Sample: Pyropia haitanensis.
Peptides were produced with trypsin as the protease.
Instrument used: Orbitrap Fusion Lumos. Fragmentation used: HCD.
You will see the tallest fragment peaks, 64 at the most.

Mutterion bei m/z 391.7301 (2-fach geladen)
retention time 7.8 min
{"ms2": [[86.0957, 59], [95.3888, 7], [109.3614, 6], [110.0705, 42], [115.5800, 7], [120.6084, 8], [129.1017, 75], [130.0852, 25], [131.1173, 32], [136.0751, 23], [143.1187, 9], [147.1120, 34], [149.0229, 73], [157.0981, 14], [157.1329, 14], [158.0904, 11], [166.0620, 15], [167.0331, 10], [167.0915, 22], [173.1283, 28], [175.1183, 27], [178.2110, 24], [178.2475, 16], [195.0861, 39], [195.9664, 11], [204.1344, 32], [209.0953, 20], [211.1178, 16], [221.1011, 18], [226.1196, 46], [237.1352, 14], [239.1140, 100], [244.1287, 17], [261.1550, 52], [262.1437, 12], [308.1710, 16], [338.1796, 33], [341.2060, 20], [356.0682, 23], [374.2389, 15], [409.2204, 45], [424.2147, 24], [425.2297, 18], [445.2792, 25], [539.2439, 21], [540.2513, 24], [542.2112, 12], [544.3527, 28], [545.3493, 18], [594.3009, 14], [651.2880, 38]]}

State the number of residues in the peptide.
Length: 7 residues.

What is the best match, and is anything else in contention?
THVAINK, near certain, 99%

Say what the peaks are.
147.1120: y(1), 261.1550: y(2), 374.2389: y(3), 445.2792: y(4), 544.3527: y(5), 341.2060: y(6)²⁺, 239.1140: b(2), 338.1796: b(3), 409.2204: b(4), 129.1017: y(1)-H2O, 130.0852: y(1)-NH3, 244.1287: y(2)-NH3, 221.1011: b(2)-H2O, 211.1178: a(2), 308.1710: HVA internal, 86.0957: immonium L/I, 110.0705: immonium H

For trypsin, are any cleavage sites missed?
No missed sites.

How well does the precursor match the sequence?
We calculate m/z 391.7296, so the error is +1.3 ppm.

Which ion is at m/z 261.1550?
Peak at m/z 261.1550, assigned y(2): the last 2 residues (NK), charge 1+.